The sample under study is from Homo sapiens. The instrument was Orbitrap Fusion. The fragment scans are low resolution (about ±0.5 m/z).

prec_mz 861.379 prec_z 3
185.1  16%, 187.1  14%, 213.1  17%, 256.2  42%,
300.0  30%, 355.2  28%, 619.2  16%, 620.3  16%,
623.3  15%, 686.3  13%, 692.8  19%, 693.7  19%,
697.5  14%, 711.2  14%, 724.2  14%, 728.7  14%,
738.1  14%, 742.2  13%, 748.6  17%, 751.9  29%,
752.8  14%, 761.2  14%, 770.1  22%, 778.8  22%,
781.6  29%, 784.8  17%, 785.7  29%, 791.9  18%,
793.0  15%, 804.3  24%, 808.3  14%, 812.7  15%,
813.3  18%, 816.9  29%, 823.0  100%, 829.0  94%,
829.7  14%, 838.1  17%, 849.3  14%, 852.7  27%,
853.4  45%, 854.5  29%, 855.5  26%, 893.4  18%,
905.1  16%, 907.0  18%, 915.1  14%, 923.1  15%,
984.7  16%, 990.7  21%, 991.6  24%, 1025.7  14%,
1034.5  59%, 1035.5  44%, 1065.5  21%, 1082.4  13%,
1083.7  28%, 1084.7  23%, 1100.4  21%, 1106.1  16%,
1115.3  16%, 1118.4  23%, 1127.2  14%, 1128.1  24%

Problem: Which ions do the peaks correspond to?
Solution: 213.1 [b2-H2O]; 256.2 [y2]; 355.2 [y3]; 619.2 [b11^2]; 623.3 [b6-NH3]; 742.2 [y12^2]; 748.6 [b13^2]; 829.0 [prec-H3PO4^3]; 853.4 [y8-H3PO4]; 854.5 [y8-H3PO4 M+1]; 923.1 [y16-H3PO4^2]; 1034.5 [y18-H3PO4^2]; 1065.5 [b19-H3PO4^2]; 1082.4 [b10-H2O]; 1083.7 [y18^2]; 1100.4 [b10]; 1115.3 [b20-H3PO4^2]; 1118.4 [y10-H3PO4]

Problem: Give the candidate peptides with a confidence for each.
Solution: ETSVSK(+8)EDTDHEEK(+8)AS(ph)NEDVTK(+8) (confident)

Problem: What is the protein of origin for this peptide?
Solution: PC4 and SFRS1-interacting protein (PSIP1, O75475), residues 114 to 135.